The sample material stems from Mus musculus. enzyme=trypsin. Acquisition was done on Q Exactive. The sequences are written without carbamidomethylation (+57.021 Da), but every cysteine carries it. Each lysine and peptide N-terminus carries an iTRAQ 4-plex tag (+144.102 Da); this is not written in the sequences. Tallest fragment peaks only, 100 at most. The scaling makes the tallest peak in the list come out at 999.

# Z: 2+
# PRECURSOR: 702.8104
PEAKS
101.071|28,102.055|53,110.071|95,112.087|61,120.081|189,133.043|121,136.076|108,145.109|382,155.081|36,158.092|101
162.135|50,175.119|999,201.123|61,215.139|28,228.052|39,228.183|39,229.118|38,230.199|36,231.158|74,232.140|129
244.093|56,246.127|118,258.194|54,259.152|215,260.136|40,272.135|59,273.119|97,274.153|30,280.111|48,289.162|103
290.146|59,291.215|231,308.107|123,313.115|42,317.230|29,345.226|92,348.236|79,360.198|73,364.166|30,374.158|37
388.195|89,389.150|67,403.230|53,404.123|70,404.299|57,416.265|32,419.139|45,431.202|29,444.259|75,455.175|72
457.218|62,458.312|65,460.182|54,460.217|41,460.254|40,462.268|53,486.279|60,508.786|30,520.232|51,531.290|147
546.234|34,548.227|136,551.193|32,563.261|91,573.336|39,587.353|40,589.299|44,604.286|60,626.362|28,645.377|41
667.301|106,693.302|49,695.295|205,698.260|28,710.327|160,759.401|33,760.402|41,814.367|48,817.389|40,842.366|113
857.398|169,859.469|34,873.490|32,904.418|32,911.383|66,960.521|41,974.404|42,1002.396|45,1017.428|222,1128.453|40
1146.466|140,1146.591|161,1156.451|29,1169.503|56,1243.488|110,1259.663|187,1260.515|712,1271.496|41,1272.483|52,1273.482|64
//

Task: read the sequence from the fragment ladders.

The 2+ precursor ion, m/z 702.8104, has neutral mass 1403.606 Da.

From a start of water plus a proton (19.018), the y ions read from the C-terminal end:
y1 175.119: +156.101 = R
y2 290.146: +115.027 = D
y3 403.230: +113.084 = L/I
y4 563.261: +160.031 = C(+57.02)
y5 710.327: +147.066 = F
y6 857.398: +147.071 = F
y7 1017.428: +160.030 = C(+57.02)
y8 1146.466: +129.038 = E
Remainder from the last y ion to MH+: 258.15 = N with the terminal +144.10

b series (read from the N-terminus; start 1.007, a proton):
b1 259.152: +258.145 = N with the terminal +144.10
b2 388.195: +129.043 = E
b3 548.227: +160.032 = C(+57.02)
b4 695.295: +147.068 = F
b5 842.366: +147.071 = F
b6 1002.396: +160.030 = C(+57.02)
Last b ion to whole peptide (MH+, less water): 384.21 = a gap (residues unknown)

The peptide that matches is NECFFCIDR, with a calculated mass of 1403.608 Da. Telling L from I takes more than these masses.

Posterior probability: 99%
Fragment annotation:
175.12: y_1
145.11: whole tag
1017.43: y_7
259.15: b_1
695.30: b_4
120.08: immonium F
857.40: y_6
710.33: y_5
1146.47: y_8
548.23: b_3
133.04: immonium C(cam)
842.37: b_5
667.30: a_4
158.09: y_1-NH3
273.12: y_2-NH3
563.26: y_4
388.20: b_2
231.16: a_1
360.20: a_2
455.18: internal CFF
389.15: internal CID
112.09: immonium R-NH3
272.14: y_2-H2O
290.15: y_2
102.06: immonium E
403.23: y_3
520.23: a_3
693.30: y_5-NH3
814.37: a_5
1002.40: b_6
974.40: a_6
1128.45: y_8-H2O
546.23: y_4-NH3